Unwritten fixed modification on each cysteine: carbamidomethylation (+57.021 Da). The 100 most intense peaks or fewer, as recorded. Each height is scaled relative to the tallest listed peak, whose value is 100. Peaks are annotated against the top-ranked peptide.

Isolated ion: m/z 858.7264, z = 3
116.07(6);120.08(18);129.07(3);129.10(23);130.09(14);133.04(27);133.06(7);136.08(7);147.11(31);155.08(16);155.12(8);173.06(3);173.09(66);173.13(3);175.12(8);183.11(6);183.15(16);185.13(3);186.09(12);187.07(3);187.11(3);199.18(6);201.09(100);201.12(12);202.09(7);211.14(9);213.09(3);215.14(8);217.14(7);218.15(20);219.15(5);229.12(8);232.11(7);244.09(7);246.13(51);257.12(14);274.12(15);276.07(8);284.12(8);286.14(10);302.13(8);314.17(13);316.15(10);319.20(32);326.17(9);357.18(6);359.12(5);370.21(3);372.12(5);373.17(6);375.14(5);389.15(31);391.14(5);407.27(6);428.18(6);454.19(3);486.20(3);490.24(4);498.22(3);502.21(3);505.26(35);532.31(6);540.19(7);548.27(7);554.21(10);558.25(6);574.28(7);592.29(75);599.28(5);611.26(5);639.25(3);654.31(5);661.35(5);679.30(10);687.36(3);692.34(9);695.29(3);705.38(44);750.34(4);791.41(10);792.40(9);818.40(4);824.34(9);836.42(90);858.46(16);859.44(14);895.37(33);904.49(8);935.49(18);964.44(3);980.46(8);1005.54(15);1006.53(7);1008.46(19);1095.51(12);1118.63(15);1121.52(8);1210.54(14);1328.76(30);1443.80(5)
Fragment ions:
| m/z | ion |
|---|---|
| 129.07 | internal GA |
| 129.10 | y1-H2O |
| 130.09 | y1-NH3 |
| 133.04 | imm C(cam) |
| 147.11 | y1 |
| 173.06 | internal DG |
| 173.09 | a2 |
| 185.13 | internal AI |
| 186.09 | internal AN |
| 187.07 | internal AD |
| 201.09 | b2 |
| 201.12 | y2-NH3 |
| 202.09 | b2 isotope |
| 218.15 | y2 |
| 219.15 | y2 isotope |
| 229.12 | internal LD |
| 244.09 | internal DGA |
| 257.12 | internal ANA |
| 276.07 | internal DC |
| 284.12 | internal ETA-H2O |
| 286.14 | internal LDG |
| 302.13 | internal ETA |
| 314.17 | b3 |
| 319.20 | y3 |
| 357.18 | internal LDGA |
| 359.12 | internal DGAD |
| 370.21 | internal ANAI |
| 505.26 | y5 |
| 540.19 | b5 |
| 548.27 | y10(2+) |
| 574.28 | y6-H2O |
| 592.29 | y6 |
| 611.26 | a6 |
| 639.25 | b6 |
| 687.36 | y7-H2O |
| 705.38 | y7 |
| 818.40 | y8-H2O |
| 824.34 | b8 |
| 836.42 | y8 |
| 895.37 | b9 |
| 935.49 | y9 |
| 980.46 | a10 |
| 1008.46 | b10 |
| 1095.51 | y10 |
| 1210.54 | y11 |
Ranked matches:
#1 AEISDVANAILDGADCVMLSGETAK with an aluminium ion in place of three protons (+23.958 Da); the site is not settled, 0.90

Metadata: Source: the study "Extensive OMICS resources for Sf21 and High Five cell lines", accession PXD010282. Organisms in this study: Spodoptera frugiperda and Trichoplusia ni. Experimental condition: strain: Sf21; material: cells; extract: tryptic peptides, high pH reversed-phase prefractionated; method: MaxQuant Andromeda peak list, HCD FTMS. The protease used was trypsin. The peak lists were processed by MaxQuant, which moves fragments of known charge to their 1+ m/z.